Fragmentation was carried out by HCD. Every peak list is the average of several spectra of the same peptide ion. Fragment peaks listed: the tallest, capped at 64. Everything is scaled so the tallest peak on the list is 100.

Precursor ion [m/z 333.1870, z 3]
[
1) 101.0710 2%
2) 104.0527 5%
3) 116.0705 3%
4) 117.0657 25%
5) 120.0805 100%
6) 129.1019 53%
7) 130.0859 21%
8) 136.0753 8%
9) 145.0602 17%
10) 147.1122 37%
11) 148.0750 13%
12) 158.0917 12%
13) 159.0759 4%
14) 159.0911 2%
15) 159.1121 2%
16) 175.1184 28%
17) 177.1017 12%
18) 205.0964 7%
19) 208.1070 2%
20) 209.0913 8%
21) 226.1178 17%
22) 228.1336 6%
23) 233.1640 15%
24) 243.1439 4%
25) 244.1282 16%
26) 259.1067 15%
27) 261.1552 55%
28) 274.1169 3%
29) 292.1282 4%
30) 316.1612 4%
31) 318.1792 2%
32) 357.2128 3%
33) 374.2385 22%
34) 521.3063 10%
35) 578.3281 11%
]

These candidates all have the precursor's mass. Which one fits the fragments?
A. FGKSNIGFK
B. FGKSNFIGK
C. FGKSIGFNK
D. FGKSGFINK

Option D.

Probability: 99%
Fragment ions: 120.0805 -> imm. F; 261.1552 -> y2; 129.1019 -> y1-H2O; 147.1122 -> y1; 117.0657 -> internal-SG-CO; 374.2385 -> y3; 130.0859 -> y1-NH3; 145.0602 -> internal-SG; 244.1282 -> y2-NH3; 177.1017 -> a2; 158.0917 -> b3-H2O++; 578.3281 -> y5; 521.3063 -> y4; 205.0964 -> b2; 228.1336 -> internal-IN; 243.1439 -> y2-H2O; 292.1282 -> internal-SGF; 316.1612 -> b3-NH3; 274.1169 -> internal-SGF-H2O; 357.2128 -> y3-NH3; 318.1792 -> internal-GFI